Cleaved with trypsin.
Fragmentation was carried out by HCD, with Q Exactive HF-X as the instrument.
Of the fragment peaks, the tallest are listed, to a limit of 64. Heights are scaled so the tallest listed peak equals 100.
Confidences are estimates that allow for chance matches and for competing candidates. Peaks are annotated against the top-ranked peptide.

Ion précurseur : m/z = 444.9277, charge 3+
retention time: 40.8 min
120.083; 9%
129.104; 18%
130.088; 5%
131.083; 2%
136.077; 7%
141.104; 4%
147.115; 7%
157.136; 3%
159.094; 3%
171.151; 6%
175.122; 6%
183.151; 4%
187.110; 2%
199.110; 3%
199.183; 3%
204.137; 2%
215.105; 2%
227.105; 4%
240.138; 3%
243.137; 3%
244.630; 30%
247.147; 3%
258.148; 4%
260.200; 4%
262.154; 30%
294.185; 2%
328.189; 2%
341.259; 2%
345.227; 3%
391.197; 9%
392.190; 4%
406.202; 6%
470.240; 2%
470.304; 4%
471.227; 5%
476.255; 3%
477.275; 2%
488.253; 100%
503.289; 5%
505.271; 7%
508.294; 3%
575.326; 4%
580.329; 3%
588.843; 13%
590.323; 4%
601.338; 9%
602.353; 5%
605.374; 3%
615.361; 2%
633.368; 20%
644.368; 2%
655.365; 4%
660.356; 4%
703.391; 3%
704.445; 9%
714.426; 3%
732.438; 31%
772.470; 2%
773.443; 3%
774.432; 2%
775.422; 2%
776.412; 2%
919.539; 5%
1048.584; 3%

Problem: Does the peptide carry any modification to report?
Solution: No.

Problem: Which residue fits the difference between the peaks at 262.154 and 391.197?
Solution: A gap of 129.043 fits glutamate (E), residue mass 129.043.

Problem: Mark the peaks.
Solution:
  488.253 y4
  732.438 b6
  244.630 y4 2+
  262.154 y2
  633.368 b5
  601.338 y5
  391.197 y3
  704.445 a6
  505.271 int. VIEY
  136.077 imm Y
  175.122 y1
  406.202 int. IEY
  471.227 y4-NH3
  227.105 int. PE
  470.304 b4
  714.426 b6-H2O
  199.110 int. PE-CO
  605.374 a5
  243.137 int. IE
  341.259 b3
  615.361 b5-H2O
  470.240 y4-H2O

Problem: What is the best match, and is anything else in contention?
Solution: KVIEYVIPESR
Est. probability: 99%
Close rivals: -

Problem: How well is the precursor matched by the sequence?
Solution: We calculate m/z 444.9222, so the error is +12.3 ppm.

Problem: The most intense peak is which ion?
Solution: The m/z 488.253 peak is y4, meaning the last 4 residues (PESR), charge 1+.

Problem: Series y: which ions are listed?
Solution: y1, y2, y3, y4 and y5.